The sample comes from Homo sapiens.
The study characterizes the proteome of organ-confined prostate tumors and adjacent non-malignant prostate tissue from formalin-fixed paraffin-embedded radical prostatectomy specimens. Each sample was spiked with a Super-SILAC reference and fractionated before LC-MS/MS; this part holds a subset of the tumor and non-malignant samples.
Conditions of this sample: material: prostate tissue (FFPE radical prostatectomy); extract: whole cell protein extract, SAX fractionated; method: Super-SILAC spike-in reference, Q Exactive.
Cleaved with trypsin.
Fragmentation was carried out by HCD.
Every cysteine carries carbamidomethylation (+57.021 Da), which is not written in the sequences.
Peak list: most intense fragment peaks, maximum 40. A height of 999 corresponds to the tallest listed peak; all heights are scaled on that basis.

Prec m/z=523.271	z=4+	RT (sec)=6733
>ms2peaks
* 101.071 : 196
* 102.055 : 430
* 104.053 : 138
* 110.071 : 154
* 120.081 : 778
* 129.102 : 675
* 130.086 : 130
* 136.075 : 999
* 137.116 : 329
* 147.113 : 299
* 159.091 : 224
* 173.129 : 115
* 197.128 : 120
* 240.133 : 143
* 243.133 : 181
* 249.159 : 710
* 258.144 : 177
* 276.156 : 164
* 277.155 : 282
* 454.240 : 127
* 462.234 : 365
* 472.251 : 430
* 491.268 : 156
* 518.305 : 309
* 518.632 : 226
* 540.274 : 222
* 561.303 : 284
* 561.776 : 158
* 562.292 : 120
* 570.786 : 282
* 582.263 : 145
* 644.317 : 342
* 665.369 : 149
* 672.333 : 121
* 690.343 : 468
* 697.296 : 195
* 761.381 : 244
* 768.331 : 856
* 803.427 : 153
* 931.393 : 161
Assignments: 101.07 is Imm-Q; 102.06 is Imm-E; 120.08 is b3-H2O++; 129.10 is y1-H2O+; 130.09 is y1-NH3+; 147.11 is y1+; 159.09 is Imm-W; 240.13 is b3-NH3+; 243.13 is internal LE; 258.14 is y2-H2O+; 276.16 is y2+; 454.24 is b6-H2O+; 462.23 is y3+; 472.25 is b6+; 540.27 is y13+++; 561.30 is y4+; 561.78 is b12-H2O++; 570.79 is b12++; 644.32 is b13++; 672.33 is y5-H2O+; 690.34 is y5+; 761.38 is y12++; 803.43 is y6+
Candidate sequences:
1) KAGGTGPGEEKQFLEVWEK - 0.99
Mods: none | Backbone bonds with an ion: 9 of 18 | Protein: Acylamino-acid-releasing enzyme (APEH, P13798) | Position in protein: 108-126 | Species: Homo sapiens | Precursor neutral mass: 2089.055 Da | Residues whose order the peaks leave open: K1-G6, G8-Q12